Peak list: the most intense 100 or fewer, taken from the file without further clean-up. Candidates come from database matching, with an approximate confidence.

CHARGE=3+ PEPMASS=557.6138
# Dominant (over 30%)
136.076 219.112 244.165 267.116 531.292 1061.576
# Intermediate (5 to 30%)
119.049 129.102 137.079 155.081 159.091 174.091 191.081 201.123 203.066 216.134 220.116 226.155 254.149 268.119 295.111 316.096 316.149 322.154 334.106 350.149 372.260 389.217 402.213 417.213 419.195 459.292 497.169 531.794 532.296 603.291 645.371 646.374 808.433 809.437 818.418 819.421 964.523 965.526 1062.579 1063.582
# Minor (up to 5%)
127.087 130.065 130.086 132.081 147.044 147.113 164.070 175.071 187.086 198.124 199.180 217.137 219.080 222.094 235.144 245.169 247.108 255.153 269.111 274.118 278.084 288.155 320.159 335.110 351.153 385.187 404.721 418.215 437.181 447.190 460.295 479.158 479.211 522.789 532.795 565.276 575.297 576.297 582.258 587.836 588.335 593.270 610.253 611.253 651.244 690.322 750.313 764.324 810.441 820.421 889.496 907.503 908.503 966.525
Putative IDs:
* YMSDIPGVYWSKPK (almost certain)
Modifications: none
Chemical formula: C79H115N17O21S
Calculated mass: 1669.8174 Da
Backbone bonds with an ion: 11 of 13
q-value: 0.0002
Source protein: Aminotransferase, class I (COPRO5265_0556, B5Y814)
Protein positions: 318-331
Organism: Coprothermobacter proteolyticus
Residues whose order the peaks leave open: Y1-M2, S3-D4
Peaks accounted for:
127.087: internal PG-CO
129.102: y1-H2O
130.086: y1-NH3
136.076: immonium Y
137.079: immonium Y isotope
147.113: y1
155.081: internal PG
159.091: immonium W
175.071: internal SD-CO
198.124: internal SK-H2O
203.066: internal SD
216.134: internal SK
217.137: internal SK isotope
219.080: internal MS
226.155: y2-H2O
244.165: y2
245.169: y2 isotope
254.149: internal PGV
255.153: internal PGV isotope
267.116: a2
268.119: a2 isotope
274.118: internal WS
295.111: b2
316.096: internal MSD-H2O
316.149: internal SDI
320.159: internal GVY
322.154: internal YW-CO
334.106: internal MSD
335.110: internal MSD isotope
350.149: internal YW
351.153: internal YW isotope
372.260: y3
402.213: internal WSK
404.721: y6++
417.213: internal PGVY
418.215: internal PGVY isotope
437.181: internal YWS
447.190: internal MSDI
459.292: y4
460.295: y4 isotope
479.158: b4-H2O
497.169: b4
531.292: y9++
531.794: y9++ isotope
532.296: y9++ 2nd isotope
532.795: y9++ 3rd isotope
565.276: internal YWSK
582.258: a5
587.836: y10++
588.335: y10++ isotope
603.291: internal PGVYW
610.253: b5
611.253: b5 isotope
645.371: y5
646.374: y5 isotope
690.322: internal PGVYWS
764.324: b7
808.433: y6
809.437: y6 isotope
810.441: y6 2nd isotope
889.496: y7-H2O
907.503: y7
908.503: y7 isotope
964.523: y8
965.526: y8 isotope
966.525: y8 2nd isotope
1061.576: y9
1062.579: y9 isotope
1063.582: y9 2nd isotope

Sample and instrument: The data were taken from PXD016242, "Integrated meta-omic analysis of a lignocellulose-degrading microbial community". Recorded for this sample: organism: SEM1b microbial consortium (Ruminiclostridium thermocellum, Coprothermobacter proteolyticus, Methanothermobacter thermautotrophicus and others); material: cells from culture; medium: spruce cellulose medium; time: 18 h. Peptides were produced with trypsin as the protease. Recorded with HCD fragmentation (instrument: Q Exactive).